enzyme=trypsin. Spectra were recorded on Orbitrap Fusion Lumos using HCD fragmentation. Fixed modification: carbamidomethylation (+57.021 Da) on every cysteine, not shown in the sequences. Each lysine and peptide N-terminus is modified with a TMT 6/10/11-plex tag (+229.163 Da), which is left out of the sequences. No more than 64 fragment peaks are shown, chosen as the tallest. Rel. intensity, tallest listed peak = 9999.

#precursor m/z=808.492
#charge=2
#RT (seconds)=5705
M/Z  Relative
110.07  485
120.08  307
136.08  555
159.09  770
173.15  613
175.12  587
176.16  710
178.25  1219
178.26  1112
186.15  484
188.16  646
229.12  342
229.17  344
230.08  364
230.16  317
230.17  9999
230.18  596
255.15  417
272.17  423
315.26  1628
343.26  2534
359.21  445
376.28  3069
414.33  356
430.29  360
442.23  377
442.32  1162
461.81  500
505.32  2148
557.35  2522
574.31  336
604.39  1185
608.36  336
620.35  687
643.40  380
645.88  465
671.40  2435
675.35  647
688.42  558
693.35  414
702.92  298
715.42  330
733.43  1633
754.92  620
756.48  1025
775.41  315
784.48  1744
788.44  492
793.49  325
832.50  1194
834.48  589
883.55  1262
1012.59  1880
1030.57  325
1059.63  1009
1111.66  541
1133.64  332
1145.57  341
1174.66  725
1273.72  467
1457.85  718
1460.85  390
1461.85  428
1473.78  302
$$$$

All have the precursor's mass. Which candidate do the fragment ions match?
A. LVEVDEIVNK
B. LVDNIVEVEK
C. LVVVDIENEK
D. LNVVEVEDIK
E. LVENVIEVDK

B fits best.

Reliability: 99%
Interpreted peaks: VE internal 229.12; DN internal 230.08; intact tag 230.17; a1+ 315.26; b1+ 343.26; y1+ 376.28; a2+ 414.33; VDNI internal 442.23; b2+ 442.32; y2+ 505.32; b3+ 557.35; y3+ 604.39; a4+ 643.40; b4+ 671.40; y4-H2O+ 715.42; y4+ 733.43; a5+ 756.48; b5+ 784.48; y5+ 832.50; b6+ 883.55; b7+ 1012.59; y7+ 1059.63; b8+ 1111.66; y8+ 1174.66; y9+ 1273.72
Probably mixed in: EGASTITM(ox)QLANNAFIENPR (3+, m/z 808.08): y1+ 175.12; y2+ 272.17; b4+ 574.31; b5+ 675.35; y6+ 775.41; b6+ 788.44; y10+ 1145.57